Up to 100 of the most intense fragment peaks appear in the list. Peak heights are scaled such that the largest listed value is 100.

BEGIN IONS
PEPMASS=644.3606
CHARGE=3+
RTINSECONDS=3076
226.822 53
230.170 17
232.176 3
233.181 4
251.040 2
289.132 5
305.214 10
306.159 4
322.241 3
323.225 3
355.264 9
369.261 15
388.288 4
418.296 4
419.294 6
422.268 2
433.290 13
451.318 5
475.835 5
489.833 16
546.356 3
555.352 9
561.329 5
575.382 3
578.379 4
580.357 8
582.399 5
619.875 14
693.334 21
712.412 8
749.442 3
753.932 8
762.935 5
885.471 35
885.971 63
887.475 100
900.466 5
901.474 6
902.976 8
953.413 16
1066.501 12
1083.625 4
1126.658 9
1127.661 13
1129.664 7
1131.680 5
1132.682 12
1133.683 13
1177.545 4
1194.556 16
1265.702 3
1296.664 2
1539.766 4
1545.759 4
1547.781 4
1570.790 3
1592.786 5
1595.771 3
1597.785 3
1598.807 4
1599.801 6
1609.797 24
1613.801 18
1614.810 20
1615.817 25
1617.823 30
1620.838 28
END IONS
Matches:
1) (tmtpro)-K(tmtpro)QLMEANTTMR | 0.99
Mods: a TMTpro tag on the N-terminus and a TMTpro tag on K1
Elemental formula: C69[13C]14H145N19[15N]4O24S2
Mass error: -1.3 ppm
Explained intensity: 22%
Cleavages seen: 8 of 10
Taxon: Bdellovibrio bacteriovorus
Peak identities:
| m/z | ion |
|---|---|
| 306.159 | y2 |
| 693.334 | y6 |
| 953.413 | y8 |
| 1066.501 | y9 |
| 1194.556 | y10 |
| 369.261 | b1(2+) |
| 433.290 | b2(2+) |
| 489.833 | b3(2+) |
| 555.352 | b4(2+) |
| 619.875 | b5(2+) |
| 712.412 | b7(2+) |
| 762.935 | b8(2+) |
| 289.132 | y2-NH3 |
| 753.932 | b8-H2O(2+) |
| 305.214 | intact tag |

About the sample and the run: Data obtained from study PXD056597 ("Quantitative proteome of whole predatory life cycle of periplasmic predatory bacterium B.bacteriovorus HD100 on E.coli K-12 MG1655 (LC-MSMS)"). The analysed material came from Bdellovibrio bacteriovorus HD100. Sample details: strain: HD100 and K-12 MG1655; material: cell pellet; genotype: wild type; medium: Ca/HEPES buffer. The digest was prepared with trypsin. The instrument in this experiment was Orbitrap Fusion Lumos.